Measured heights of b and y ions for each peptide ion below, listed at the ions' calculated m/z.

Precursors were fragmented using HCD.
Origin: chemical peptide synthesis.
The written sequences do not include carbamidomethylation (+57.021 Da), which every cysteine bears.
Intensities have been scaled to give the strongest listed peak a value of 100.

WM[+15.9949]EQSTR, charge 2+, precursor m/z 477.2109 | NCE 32
175.119(27) "y1"
276.167(9) "y2"
363.199(12) "y3"
491.257(28) "y4"
620.300(100) "y5"
767.335(59) "y6"

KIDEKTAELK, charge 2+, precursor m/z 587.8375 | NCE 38
147.113(80) "y1"
242.186(26) "b2"
260.197(61) "y2"
357.213(16) "b3"
389.239(11) "y3"
460.277(25) "y4"
467.248(7) "y8(2+)"
486.256(17) "b4"
523.790(6) "y9(2+)"
561.324(39) "y5"
614.351(18) "b5"
689.419(25) "y6"
715.398(4) "b6"
786.436(9) "b7"
818.462(30) "y7"
915.478(35) "b8"
933.489(100) "y8"
1028.562(14) "b9"
1046.573(44) "y9"

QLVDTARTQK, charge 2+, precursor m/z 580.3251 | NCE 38
147.113(32) "y1"
242.150(16) "b2"
341.218(8) "b3"
376.219(9) "y3"
507.272(8) "b9(2+)"
603.357(14) "y5"
704.405(73) "y6"
819.432(100) "y7"
885.479(9) "b8"
918.500(85) "y8"
1031.584(21) "y9"

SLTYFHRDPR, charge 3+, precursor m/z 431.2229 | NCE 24
175.119(6) "y1"
201.123(13) "b2"
272.172(100) "y2"
302.171(2) "b3"
414.217(2) "y6(2+)"
495.749(4) "y7(2+)"
510.749(4) "b8(2+)"
546.273(27) "y8(2+)"
559.275(1) "b9(2+)"
602.815(2) "y9(2+)"
612.303(1) "b5"

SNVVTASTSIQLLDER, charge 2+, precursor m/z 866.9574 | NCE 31
175.119(13) "y1"
202.082(100) "b2"
301.151(88) "b3"
304.162(53) "y2"
400.219(14) "b4"
419.188(11) "y3"
973.531(32) "y8"
1074.579(42) "y9"
1161.611(49) "y10"
1232.648(36) "y11"
1333.696(85) "y12"
1432.764(19) "y13"

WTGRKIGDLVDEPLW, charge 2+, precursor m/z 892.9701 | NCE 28
205.097(16) "y1"
288.134(6) "b2"
318.181(24) "y2"
415.234(100) "y3"
457.746(2) "b8(2+)"
501.257(3) "b4"
514.288(2) "b9(2+)"
544.277(16) "y4"
563.822(5) "b10(2+)"
621.336(36) "b11(2+)"
629.352(5) "b5"
659.304(2) "y5"
685.857(26) "b12(2+)"
734.383(45) "b13(2+)"
742.436(13) "b6"
749.407(4) "y13(2+)"
758.372(3) "y6"
790.925(75) "b14(2+)"
799.457(4) "b7"
799.930(7) "y14(2+)"
871.456(5) "y7"
914.484(21) "b8"
1027.568(10) "b9"
1043.504(3) "y9"
1126.637(25) "b10"
1241.664(44) "b11"
1370.706(75) "b12"
1497.806(3) "y13"
1580.843(3) "b14"

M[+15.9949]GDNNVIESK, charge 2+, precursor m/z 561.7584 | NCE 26
147.113(19) "y1"
205.064(35) "b2"
234.145(100) "y2"
320.091(22) "b3"
363.187(86) "y3"
434.134(10) "b4"
459.730(2) "y8(2+)"
476.271(88) "y4"
548.177(9) "b5"
575.340(20) "y5"
647.245(32) "b6"
689.383(22) "y6"
760.329(16) "b7"
803.426(34) "y7"
889.372(16) "b8"
918.453(30) "y8"
975.474(40) "y9"

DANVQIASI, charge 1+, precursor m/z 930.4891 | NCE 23
187.071(1) "b2"
219.134(2) "y2"
290.171(1) "y3"
301.114(20) "b3"
400.183(48) "b4"
403.255(4) "y4"
528.241(60) "b5"
531.314(32) "y5"
630.382(5) "y6"
641.325(100) "b6"
712.362(73) "b7"
744.425(2) "y7"
799.394(50) "b8"

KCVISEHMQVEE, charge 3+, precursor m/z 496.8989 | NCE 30
148.060(82) "y1"
277.103(3) "y2"
289.133(4) "b2"
388.201(4) "b3"
427.713(20) "b7(2+)"
493.233(20) "b8(2+)"
501.285(2) "b4"
557.263(100) "b9(2+)"
606.797(37) "b10(2+)"
671.318(19) "b11(2+)"
717.360(5) "b6"
854.419(6) "b7"
985.459(9) "b8"

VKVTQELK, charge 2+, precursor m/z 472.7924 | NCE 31
147.113(10) "y1"
228.171(17) "b2"
260.197(17) "y2"
327.239(8) "b3"
343.198(1) "b6(2+)"
389.239(4) "y3"
423.258(34) "y7(2+)"
517.298(5) "y4"
618.346(37) "y5"
685.388(3) "b6"
717.414(100) "y6"
798.472(1) "b7"
845.509(14) "y7"

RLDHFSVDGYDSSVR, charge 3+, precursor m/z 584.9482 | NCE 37
175.119(18) "y1"
261.643(29) "b4(2+)"
270.192(1) "b2"
274.187(3) "y2"
335.177(18) "b5(2+)"
361.219(3) "y3"
378.693(40) "b6(2+)"
385.219(63) "b3"
448.251(47) "y4"
485.741(7) "b8(2+)"
514.251(4) "b9(2+)"
522.278(100) "b4"
563.278(23) "y5"
669.347(8) "b5"
726.342(9) "y6"
756.379(8) "b6"
783.363(49) "y7"
898.390(40) "y8"
970.474(3) "b8"
997.458(13) "y9"
1027.496(4) "b9"
1084.491(17) "y10"

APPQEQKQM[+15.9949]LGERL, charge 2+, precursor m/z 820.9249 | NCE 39
169.097(100) "b2"
266.150(11) "b3"
288.203(28) "y2"
394.208(14) "b4"
474.267(45) "y4"
523.251(7) "b5"
587.351(26) "y5"
624.324(6) "y10(2+)"
688.354(7) "y11(2+)"
734.387(15) "y6"
736.880(34) "y12(2+)"
785.406(56) "y13(2+)"
862.445(20) "y7"
990.540(19) "y8"
1118.599(15) "y9"
1247.641(14) "y10"
1375.700(11) "y11"
1472.753(43) "y12"

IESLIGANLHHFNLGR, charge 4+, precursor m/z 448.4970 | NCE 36
175.119(14) "y1"
232.140(9) "y2"
243.134(27) "b2"
330.166(17) "b3"
345.224(9) "y3"
372.201(19) "y6(2+)"
440.730(28) "y7(2+)"
443.250(4) "b4"
459.267(21) "y4"
497.272(4) "y8(2+)"
554.294(8) "y9(2+)"
589.812(8) "y10(2+)"
606.336(63) "y5"
618.323(45) "y11(2+)"
666.857(3) "b12(2+)"
674.865(14) "y12(2+)"
743.395(100) "y6"
880.454(42) "y7"
993.538(6) "y8"
1107.581(3) "y9"
1235.639(4) "y11"